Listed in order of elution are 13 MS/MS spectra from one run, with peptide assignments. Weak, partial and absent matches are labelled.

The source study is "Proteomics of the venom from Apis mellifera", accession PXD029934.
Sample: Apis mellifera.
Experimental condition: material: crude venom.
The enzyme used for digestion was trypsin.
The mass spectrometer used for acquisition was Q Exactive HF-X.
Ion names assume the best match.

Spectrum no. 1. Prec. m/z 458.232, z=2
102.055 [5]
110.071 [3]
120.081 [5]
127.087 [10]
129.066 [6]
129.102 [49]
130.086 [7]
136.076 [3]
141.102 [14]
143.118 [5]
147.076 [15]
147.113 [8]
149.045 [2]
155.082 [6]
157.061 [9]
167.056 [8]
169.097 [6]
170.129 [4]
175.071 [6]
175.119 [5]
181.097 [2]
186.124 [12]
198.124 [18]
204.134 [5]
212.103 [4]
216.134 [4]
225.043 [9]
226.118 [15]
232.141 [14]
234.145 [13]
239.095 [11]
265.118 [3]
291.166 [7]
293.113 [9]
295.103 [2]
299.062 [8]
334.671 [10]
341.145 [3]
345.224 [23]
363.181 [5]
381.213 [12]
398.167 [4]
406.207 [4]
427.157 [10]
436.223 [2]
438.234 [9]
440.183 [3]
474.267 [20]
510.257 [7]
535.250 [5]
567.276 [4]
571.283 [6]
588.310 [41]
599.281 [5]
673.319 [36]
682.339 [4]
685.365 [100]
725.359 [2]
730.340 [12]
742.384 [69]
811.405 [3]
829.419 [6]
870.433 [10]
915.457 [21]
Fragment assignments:
y(1)	147.113
y(2)	234.145
y(3)	381.213
y(4)	510.257
y(5)	673.319
b(3)	406.207
b(4)	535.250
y(1)-H2O	129.102
y(1)-NH3	130.086
y(2)-H2O	216.134
b(2)-NH3	226.118
prec	915.457
imm E	102.055
imm F	120.081
imm Y	136.076
Suggested sequence: [+57.0215]-GKYEFSK
Confidence: 40%
Could also be: GK[+57.0215]YEFSK (confidence 25%); other (confidence 35%)
Measured neutral mass: 914.449 Da

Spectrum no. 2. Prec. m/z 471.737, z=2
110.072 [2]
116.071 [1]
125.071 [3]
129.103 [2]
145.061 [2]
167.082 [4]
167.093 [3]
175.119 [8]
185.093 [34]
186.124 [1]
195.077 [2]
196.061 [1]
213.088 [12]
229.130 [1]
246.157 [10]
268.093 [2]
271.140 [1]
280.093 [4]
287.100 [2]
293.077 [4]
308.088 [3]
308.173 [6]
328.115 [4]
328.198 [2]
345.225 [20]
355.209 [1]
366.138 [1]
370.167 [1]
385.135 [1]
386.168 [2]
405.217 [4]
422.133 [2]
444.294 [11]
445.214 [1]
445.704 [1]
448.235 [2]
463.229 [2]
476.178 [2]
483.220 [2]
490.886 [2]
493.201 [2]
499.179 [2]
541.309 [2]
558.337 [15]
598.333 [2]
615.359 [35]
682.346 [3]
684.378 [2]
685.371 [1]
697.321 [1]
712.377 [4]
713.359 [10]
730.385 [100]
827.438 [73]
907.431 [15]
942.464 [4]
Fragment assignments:
y(1)	175.119
y(2)	246.157
y(3)	345.225
y(4)	444.294
y(5)	558.337
y(6)	615.359
y(7)	730.385
y(8)	827.438
b(2)	213.088
b(3)	328.115
b(4)	385.135
b(5)	499.179
b(7)	697.321
y(2)-NH3	229.130
y(3)-NH3	328.198
y(5)-NH3	541.309
y(6)-NH3	598.333
y(7)-NH3	713.359
b(2)-H2O	195.077
a(2)	185.093
prec	942.464
int. GNV	271.140
int. N[+0.9840]GN	287.100
int. N[+0.9840]GNV	386.168
int. PN[+0.9840]GNV	483.220
Suggested sequence: DPN[+0.9840]GNVVAR
Confidence: 99%
Calculated mass: 941.4567 Da | Measured neutral mass: 941.459 Da | Order taken from the database: none

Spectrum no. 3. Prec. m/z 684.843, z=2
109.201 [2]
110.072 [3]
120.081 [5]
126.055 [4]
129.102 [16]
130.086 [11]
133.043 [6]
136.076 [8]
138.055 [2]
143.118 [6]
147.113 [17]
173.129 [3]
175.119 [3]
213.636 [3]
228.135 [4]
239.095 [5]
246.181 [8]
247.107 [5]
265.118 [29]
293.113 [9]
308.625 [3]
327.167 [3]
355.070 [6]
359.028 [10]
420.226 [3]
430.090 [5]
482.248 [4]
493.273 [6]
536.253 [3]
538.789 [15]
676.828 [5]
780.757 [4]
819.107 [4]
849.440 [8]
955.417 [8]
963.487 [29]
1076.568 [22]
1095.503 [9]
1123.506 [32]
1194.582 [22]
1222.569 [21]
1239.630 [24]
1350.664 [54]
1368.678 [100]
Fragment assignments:
y(1)	147.113
y(2)	246.181
y(8)	849.440
y(9)	963.487
y(9)^2	482.248
y(10)	1076.568
y(10)^2	538.789
y(11)	1239.630
b(2)	293.113
b(8)	955.417
b(10)	1123.506
b(11)	1222.569
y(1)-H2O	129.102
y(1)-NH3	130.086
a(2)	265.118
a(10)	1095.503
a(11)	1194.582
prec	1368.678
int. LN	228.135
imm Y	136.076
Suggested sequence: EYLNNELGPAVK + a sodium ion in place of a proton (+21.982 Da) (site open)
Confidence: 90%
Measured neutral mass: 1367.671 Da

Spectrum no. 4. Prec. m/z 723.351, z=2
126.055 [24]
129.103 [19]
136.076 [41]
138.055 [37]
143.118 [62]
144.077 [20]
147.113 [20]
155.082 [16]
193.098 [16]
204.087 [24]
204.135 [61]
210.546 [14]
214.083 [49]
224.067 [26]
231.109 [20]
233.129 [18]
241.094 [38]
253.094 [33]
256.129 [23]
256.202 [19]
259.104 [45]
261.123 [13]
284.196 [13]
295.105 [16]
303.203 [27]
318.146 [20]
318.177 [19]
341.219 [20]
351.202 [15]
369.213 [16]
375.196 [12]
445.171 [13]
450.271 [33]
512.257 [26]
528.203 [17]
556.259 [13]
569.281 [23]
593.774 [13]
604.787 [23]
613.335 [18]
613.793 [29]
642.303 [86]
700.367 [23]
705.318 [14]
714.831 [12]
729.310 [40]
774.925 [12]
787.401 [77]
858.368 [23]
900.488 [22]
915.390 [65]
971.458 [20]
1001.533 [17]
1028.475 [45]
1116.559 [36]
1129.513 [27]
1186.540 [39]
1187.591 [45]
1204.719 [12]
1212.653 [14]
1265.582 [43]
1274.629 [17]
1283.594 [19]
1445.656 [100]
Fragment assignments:
y(1)	147.113
y(2)	204.135
y(3)	303.203
y(4)	450.271
y(5)	613.335
y(6)	700.367
y(7)	787.401
y(8)	900.488
y(9)	1001.533
y(10)	1116.559
y(11)	1187.591
y(12)	1274.629
b(2)	259.104
b(4)	445.171
y(1)-H2O	129.103
b(2)-H2O	241.094
b(5)-H2O	528.203
b(7)-NH3	729.310
a(1)	144.077
a(2)	231.109
prec-NH3^2	714.831
imm Y	136.076
Suggested sequence: [+57.0215]-NSADTISSYFVGK
Confidence: 85%
Could also be: other (confidence 15%)
Calculated mass: 1444.6834 Da | Measured neutral mass: 1444.687 Da | Order taken from the database: none

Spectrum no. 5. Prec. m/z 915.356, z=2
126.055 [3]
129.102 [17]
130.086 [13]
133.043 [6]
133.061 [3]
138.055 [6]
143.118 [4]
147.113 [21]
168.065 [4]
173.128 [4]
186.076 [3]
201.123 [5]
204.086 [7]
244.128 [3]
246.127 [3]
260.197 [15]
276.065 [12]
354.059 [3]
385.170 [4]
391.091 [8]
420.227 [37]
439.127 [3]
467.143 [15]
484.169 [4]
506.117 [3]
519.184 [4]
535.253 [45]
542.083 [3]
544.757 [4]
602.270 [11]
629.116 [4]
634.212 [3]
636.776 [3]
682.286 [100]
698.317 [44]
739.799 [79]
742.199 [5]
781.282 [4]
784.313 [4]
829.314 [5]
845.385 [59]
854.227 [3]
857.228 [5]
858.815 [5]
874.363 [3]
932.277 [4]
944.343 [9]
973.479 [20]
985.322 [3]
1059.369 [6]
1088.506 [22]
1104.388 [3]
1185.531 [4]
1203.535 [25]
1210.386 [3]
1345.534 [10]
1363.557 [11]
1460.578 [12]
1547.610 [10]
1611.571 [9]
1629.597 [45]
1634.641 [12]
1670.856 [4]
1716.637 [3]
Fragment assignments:
y(1)	147.113
y(2)	260.197
y(3)	420.227
y(4)	535.253
y(5)	698.317
y(6)	845.385
y(7)	973.479
y(8)	1088.506
y(8)^2	544.757
y(9)	1203.535
y(9)^2	602.270
y(10)	1363.557
y(10)^2	682.286
y(11)^2	739.799
y(12)	1629.597
y(13)^2	858.815
b(2)	201.123
b(4)	467.143
b(6)	742.199
b(7)	857.228
b(8)	985.322
y(1)-H2O	129.102
y(1)-NH3	130.086
y(9)-H2O	1185.531
y(11)-H2O	1460.578
y(12)-H2O	1611.571
a(2)	173.128
int. DK	244.128
int. DC[+57.0215]	276.065
int. SC[+47.9847]D	354.059
int. DC[+57.0215]D	391.091
int. YDC[+57.0215]	439.127
int. DC[+57.0215]DD	506.117
int. C[+57.0215]DDK	519.184
int. C[+47.9847]DC[+57.0215]D	542.083
imm C(cam)	133.043
Suggested sequence: LSC[+47.9847]DC[+57.0215]DDKFYDC[+57.0215]LK
Confidence: 90%
Calculated mass: 1828.6954 Da | Measured neutral mass: 1828.697 Da | Order taken from the database: none

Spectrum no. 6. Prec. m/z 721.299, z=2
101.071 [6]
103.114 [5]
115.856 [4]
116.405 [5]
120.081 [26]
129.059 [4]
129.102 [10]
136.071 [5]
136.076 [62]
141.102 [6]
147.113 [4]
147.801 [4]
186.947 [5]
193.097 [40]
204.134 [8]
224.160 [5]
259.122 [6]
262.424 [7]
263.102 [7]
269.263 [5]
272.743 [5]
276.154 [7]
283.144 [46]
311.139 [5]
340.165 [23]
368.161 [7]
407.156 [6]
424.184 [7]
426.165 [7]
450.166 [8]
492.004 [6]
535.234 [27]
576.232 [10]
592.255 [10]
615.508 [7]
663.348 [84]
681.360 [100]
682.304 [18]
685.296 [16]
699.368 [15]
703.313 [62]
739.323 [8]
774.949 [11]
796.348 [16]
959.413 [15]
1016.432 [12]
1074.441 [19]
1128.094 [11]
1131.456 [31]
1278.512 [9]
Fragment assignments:
y(1)	147.113
y(2)	276.154
y(5)	535.234
y(6)	682.304
y(7)	796.348
y(8)	959.413
y(9)	1131.456
y(10)	1278.512
b(2)	311.139
y(1)-H2O	129.102
a(2)	283.144
int. FGSD	407.156
imm F	120.081
imm Y	136.076
Suggested sequence: YFD[+57.0215]YNFGSDEK
Confidence: 50%
Could also be: YFDYNFGSD[+57.0215]EK (confidence 10%); [+57.0215]-YFDYNFGSDEK (confidence 5%); other (confidence 35%)
Measured neutral mass: 1440.583 Da

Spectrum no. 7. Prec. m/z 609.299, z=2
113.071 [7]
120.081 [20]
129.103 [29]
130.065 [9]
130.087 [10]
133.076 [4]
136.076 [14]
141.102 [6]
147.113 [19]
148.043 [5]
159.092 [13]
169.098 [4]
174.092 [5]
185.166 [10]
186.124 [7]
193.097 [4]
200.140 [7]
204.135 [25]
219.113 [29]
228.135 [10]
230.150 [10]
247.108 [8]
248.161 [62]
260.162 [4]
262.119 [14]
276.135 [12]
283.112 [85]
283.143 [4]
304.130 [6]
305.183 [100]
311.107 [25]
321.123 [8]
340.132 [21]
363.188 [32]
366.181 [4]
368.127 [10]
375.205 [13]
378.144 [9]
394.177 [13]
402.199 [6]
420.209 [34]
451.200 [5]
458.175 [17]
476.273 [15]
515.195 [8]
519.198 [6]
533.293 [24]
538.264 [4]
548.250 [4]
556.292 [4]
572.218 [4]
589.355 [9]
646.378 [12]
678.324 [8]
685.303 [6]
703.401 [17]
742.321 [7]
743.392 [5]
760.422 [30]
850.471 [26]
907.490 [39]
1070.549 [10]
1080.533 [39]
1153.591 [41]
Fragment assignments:
y(1)	147.113
y(2)	248.161
y(3)	420.209
y(4)	533.293
y(5)	646.378
y(6)	760.422
y(7)	907.490
y(8)	1070.549
b(2)	311.107
b(3)	458.175
b(4)	572.218
b(5)	685.303
y(1)-H2O	129.103
y(1)-NH3	130.087
y(2)-H2O	230.150
y(3)-H2O	402.199
y(6)-NH3	743.392
b(2)-CH4SO	247.108
b(3)-CH4SO	394.177
a(2)	283.112
int. NL-CO	200.140
int. NL	228.135
int. FN	262.119
int. FNL	375.205
int. YFNL	538.264
imm F	120.081
imm Y	136.076
Suggested sequence: M[+15.9949]YFNLID[+57.0215]TK
Confidence: 75%
Could also be: other (confidence 25%)
Measured neutral mass: 1216.583 Da

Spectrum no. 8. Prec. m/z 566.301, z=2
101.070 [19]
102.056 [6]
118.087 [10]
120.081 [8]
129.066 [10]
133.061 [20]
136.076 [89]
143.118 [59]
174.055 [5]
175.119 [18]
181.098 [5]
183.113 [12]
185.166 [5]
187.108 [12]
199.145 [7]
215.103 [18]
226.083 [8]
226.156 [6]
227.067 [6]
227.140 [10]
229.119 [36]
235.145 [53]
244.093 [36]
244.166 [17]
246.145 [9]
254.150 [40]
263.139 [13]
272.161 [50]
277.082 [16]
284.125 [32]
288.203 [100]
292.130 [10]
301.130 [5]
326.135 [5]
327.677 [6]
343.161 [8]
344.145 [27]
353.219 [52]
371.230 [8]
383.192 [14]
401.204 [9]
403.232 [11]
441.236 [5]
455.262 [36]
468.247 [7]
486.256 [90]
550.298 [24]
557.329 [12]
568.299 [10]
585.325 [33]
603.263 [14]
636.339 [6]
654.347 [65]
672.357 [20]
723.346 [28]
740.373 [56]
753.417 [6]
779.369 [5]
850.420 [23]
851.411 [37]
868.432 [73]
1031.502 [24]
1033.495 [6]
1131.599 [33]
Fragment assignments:
y(1)	118.087
y(2)	246.145
b(2)	272.161
b(3)	371.230
b(4)	486.256
b(5)	585.325
b(6)	672.357
y(2)-NH3	229.119
y(3)-H2O	343.161
y(3)-NH3	344.145
b(2)-H2O	254.150
b(3)-H2O	353.219
b(4)-H2O	468.247
b(6)-H2O	654.347
b(7)-H2O	753.417
a(1)	143.118
a(2)	244.166
a(5)	557.329
prec	1131.599
int. VS	187.108
int. VD	215.103
int. DQ	244.093
int. VDVS	401.204
imm Q	101.070
Suggested sequence: [+57.0215]-LTVDVSVDQV
Confidence: 70%
Could also be: other (confidence 30%)
Measured neutral mass: 1130.587 Da

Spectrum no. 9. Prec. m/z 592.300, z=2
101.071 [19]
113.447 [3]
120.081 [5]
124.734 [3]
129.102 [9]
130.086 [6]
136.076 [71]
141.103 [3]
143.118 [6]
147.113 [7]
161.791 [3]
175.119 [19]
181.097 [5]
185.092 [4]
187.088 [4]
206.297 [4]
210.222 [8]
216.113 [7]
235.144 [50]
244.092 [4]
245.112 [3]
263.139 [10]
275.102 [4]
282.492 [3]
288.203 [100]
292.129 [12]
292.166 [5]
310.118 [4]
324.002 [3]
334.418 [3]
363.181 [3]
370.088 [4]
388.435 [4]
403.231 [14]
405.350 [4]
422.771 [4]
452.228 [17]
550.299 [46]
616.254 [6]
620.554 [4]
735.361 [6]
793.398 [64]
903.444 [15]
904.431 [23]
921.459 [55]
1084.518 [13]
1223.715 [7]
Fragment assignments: none
Suggested sequence: unassigned
Measured neutral mass: 1182.585 Da

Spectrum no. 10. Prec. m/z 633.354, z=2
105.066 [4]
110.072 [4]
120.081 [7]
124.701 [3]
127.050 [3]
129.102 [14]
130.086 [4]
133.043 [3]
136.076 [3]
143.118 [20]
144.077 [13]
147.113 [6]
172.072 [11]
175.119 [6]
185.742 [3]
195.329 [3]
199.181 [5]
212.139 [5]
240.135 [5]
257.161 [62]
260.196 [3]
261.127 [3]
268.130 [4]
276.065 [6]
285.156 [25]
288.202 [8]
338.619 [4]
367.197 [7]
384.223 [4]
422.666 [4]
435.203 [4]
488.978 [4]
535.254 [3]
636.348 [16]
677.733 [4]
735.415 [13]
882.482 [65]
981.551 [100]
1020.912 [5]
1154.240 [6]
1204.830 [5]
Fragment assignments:
y(1)	175.119
y(5)	636.348
y(6)	735.415
y(7)	882.482
y(8)	981.551
b(1)	172.072
b(2)	285.156
b(3)	384.223
y(3)-NH3	435.203
b(2)-NH3	268.130
b(3)-NH3	367.197
a(1)	144.077
a(2)	257.161
imm F	120.081
imm Y	136.076
Suggested sequence: [+57.0215]-NIVFVAINYR
Confidence: 80%
Could also be: other (confidence 20%)
Measured neutral mass: 1264.693 Da

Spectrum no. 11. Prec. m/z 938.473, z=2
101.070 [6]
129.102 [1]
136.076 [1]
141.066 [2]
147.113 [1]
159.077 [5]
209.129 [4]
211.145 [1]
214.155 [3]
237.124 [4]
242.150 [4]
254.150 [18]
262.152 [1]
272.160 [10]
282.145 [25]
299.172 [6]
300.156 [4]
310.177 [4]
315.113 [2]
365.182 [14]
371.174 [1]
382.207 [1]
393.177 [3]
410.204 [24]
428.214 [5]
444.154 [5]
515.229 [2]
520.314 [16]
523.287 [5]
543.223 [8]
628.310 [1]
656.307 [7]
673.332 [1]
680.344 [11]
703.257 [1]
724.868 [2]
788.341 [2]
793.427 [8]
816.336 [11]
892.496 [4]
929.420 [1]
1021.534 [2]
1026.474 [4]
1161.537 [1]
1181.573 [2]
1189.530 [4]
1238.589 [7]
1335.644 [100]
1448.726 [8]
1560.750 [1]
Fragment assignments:
y(1)	147.113
y(2)	310.177
y(4)	520.314
y(5)	680.344
y(6)	793.427
y(7)	892.496
y(8)	1021.534
y(9)	1181.573
y(10)	1238.589
y(11)	1335.644
y(12)	1448.726
y(12)^2	724.868
b(2)	300.156
b(3)	428.214
y(1)-H2O	129.102
b(2)-H2O	282.145
b(3)-H2O	410.204
b(4)-H2O	523.287
a(1)	159.077
a(2)	272.160
int. LP	211.145
int. LQ-CO	214.155
int. LQ	242.150
int. PGC[+57.0215]	315.113
int. LC[+57.0215]P	371.174
int. PGC[+57.0215]E	444.154
int. PGC[+57.0215]EV	543.223
int. PGC[+57.0215]EVL	656.307
imm Q	101.070
imm Y	136.076
Suggested sequence: E[+57.0215]LQLPGC[+57.0215]EVLC[+57.0215]PLYK
Confidence: 60%
Could also be: [+57.0215]-ELQLPGC[+57.0215]EVLC[+57.0215]PLYK (confidence 10%); other (confidence 30%)
Measured neutral mass: 1874.931 Da

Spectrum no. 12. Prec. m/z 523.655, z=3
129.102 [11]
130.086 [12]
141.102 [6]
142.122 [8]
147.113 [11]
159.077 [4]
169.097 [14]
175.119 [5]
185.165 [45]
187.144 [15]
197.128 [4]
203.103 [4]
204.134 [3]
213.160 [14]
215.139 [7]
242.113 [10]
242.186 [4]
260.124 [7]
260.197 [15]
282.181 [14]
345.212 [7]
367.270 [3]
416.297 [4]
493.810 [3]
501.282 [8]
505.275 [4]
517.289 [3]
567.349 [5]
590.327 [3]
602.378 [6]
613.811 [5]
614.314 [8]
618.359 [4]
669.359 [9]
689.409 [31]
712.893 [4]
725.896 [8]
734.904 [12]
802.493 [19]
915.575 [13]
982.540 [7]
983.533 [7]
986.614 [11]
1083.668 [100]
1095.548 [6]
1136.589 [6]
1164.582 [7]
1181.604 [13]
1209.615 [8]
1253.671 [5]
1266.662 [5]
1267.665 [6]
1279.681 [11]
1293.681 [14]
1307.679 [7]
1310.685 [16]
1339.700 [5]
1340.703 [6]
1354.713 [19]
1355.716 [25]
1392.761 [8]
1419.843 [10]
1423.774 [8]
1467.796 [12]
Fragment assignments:
y(1)	175.119
y(3)	416.297
y(4)	602.378
y(5)	689.409
y(5)^2	345.212
y(6)	802.493
y(7)	915.575
y(8)	986.614
y(8)^2	493.810
y(9)	1083.668
b(2)	215.139
b(2)-H2O	197.128
a(2)	187.144
int. TTG-H2O	242.113
int. TTG	260.124
int. LPA	282.181
Suggested sequence: LTTGLPALISWIKR
Confidence: 99%
Calculated mass: 1567.9450 Da | Measured neutral mass: 1567.943 Da | Peptide ends: one end was not made by the enzyme | Order taken from the database: L1-T2, T3-L5, I12-K13

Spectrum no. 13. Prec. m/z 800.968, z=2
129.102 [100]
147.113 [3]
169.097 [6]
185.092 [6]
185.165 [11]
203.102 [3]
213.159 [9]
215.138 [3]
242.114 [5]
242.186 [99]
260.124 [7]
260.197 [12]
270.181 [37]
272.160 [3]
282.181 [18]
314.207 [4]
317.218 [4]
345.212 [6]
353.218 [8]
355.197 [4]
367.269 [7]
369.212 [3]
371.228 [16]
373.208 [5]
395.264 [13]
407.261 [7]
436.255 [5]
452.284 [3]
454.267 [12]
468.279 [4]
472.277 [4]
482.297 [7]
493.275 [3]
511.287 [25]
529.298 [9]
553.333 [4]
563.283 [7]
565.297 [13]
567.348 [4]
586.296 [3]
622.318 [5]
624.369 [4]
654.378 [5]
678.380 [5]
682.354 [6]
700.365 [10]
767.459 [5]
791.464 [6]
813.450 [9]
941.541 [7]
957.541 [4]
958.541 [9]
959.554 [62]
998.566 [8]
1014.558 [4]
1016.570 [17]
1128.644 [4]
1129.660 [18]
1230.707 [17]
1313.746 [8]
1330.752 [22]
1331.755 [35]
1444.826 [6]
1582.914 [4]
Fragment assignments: none
Suggested sequence: not identified
Measured neutral mass: 1599.921 Da